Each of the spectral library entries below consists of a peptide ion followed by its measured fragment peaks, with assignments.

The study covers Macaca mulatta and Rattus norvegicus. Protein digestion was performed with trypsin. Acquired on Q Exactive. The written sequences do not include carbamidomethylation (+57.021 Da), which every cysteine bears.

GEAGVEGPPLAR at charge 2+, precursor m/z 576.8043
84.045 <0.153>[imm E-H2O] 84.081 <0.458> 86.097 <0.811>[imm L/I] 101.071 <0.133> 102.055 <0.130>[imm E]
110.071 <0.214> 120.081 <0.125> 129.102 <0.719> 130.086 <0.442> 136.075 <0.179>
147.112 <0.804> 159.076 <0.173>[a(2)] 173.128 <0.215> 175.119 <0.258>[y(1)] 181.097 <0.155>
187.071 <0.410>[b(2)] 199.071 <0.151> 201.122 <0.126> 209.091 <0.205> 258.108 <0.161>[b(3)]
260.196 <0.354> 315.129 <0.120>[b(4)] 328.967 <0.287> 337.185 <0.171> 386.201 <0.147>
391.700 <0.136> 407.156 <0.162> 502.320 <0.131> 518.768 <0.192> 536.197 <0.153>
553.344 <0.396>[y(5)] 567.754 <0.233> 610.365 <0.934>[y(6)] 631.366 <0.188> 665.239 <0.134>
739.408 <1.000>[y(7)] 762.231 <0.221> 838.484 <0.130>[y(8)] 875.313 <0.225> 895.498 <0.270>[y(9)]
Probability correct: 99%

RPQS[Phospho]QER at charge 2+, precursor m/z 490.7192
70.066 <0.067>[imm P] 84.081 <0.032> 112.087 <0.044>[imm R-NH3] 115.086 <0.012> 129.102 <0.088>
130.086 <0.010> 147.112 <0.034> 157.108 <0.040>[y(1)-H2O] 175.119 <0.112>[y(1)] 200.138 <0.012>
254.161 <0.076>[b(2)] 272.171 <0.023> 364.209 <0.032>[b(3)-H2O] 382.218 <0.011>[b(3)] 401.188 <0.024>
412.207 <0.036> 424.214 <0.020> 424.710 <0.011> 432.219 <0.029>[y(3)] 432.725 <0.136>
433.179 <0.024> 433.223 <0.163> 433.720 <0.052> 441.219 <0.037> 441.730 <1.000>[precursor-H3PO4++]
450.735 <0.152> 481.710 <0.026>[precursor-H2O++] 501.242 <0.029>[y(4)-H3PO4] 579.301 <0.015>[b(5)-H3PO4] 629.294 <0.021>[y(5)-H3PO4]
708.343 <0.043>[b(6)-H3PO4] 726.351 <0.061>[y(6)-H3PO4] 823.391 <0.013>
Probability correct: 99%

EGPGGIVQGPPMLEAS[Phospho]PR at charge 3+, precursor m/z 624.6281
129.101 <0.517> 130.085 <0.144> 131.080 <0.143> 136.061 <0.595> 137.008 <0.124>
147.112 <0.159> 155.080 <0.275>[int(GP)] 173.091 <0.158>[int(EA-CO)] 175.118 <0.258>[y(1)] 183.148 <0.121>
201.085 <0.134>[int(EA)] 228.133 <0.125>[int(VQ)] 266.111 <0.118>[b(3)-H2O] 272.169 <0.941>[y(2)] 312.046 <0.185>
380.153 <0.475>[b(5)-H2O] 412.227 <0.445>[y(4)-H3PO4] 465.243 <0.289> 490.254 <0.198>[y(9)-H3PO4++] 493.238 <0.328>[b(6)-H2O]
511.249 <0.226>[b(6)] 523.258 <0.164> 539.237 <0.123>[y(9)++] 541.269 <0.439>[y(5)-H3PO4] 592.306 <0.202>[b(7)-H2O]
610.317 <0.160>[b(7)] 621.236 <0.122>[y(5)-H2O] 639.245 <0.136>[y(5)] 654.352 <0.547>[y(6)-H3PO4] 752.327 <0.250>[y(6)]
777.380 <0.290>[b(9)-H2O] 778.374 <0.165>[b(9)-NH3] 785.391 <0.219>[y(7)-H3PO4] 795.391 <0.629>[b(9)] 882.442 <1.000>[y(8)-H3PO4]
883.463 <0.272> 912.933 <0.132> 979.496 <0.117>[y(9)-H3PO4] 980.415 <0.422>[y(8)] 1036.517 <0.182>[y(10)-H3PO4]
Probability correct: 99%